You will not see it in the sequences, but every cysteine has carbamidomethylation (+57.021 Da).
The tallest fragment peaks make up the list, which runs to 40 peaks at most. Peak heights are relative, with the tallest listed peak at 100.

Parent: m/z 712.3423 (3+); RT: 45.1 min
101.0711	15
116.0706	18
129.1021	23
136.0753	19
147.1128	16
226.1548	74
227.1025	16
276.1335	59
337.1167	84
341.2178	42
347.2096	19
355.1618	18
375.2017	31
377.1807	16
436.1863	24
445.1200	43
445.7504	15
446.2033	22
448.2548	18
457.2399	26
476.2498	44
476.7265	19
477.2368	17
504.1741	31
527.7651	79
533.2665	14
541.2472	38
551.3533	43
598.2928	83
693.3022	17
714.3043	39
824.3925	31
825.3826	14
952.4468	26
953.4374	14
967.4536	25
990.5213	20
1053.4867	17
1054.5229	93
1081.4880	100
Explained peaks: immonium Q = 101.07, y1 = 116.07, y2-H2O = 226.15, internal PE = 227.10, y3 = 341.22, internal QPE = 355.16, b8++ = 476.73, internal PGM[+15.9949]SD = 504.17, y10++ = 527.77, b9++ = 541.25, y5 = 551.35, b5 = 598.29, b7 = 824.39, b8 = 952.45, y10-CH4SO = 990.52, y10 = 1054.52, b9 = 1081.49
Peptide call: SRQPEPEQEPGM[+15.9949]SDPLPKP (0.60) or SRQPEPEQEP[+15.9949]GMSDPLPKP (0.30)
Localization is not certain.
Organism: Homo sapiens | Measured neutral mass: 2134.005 Da

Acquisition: Biological source: Homo sapiens. The sample: material: tracheal aspirate; clinical group: intubated premature infant with lung injury. enzyme=trypsin. Instrument = Q Exactive; fragmentation = HCD.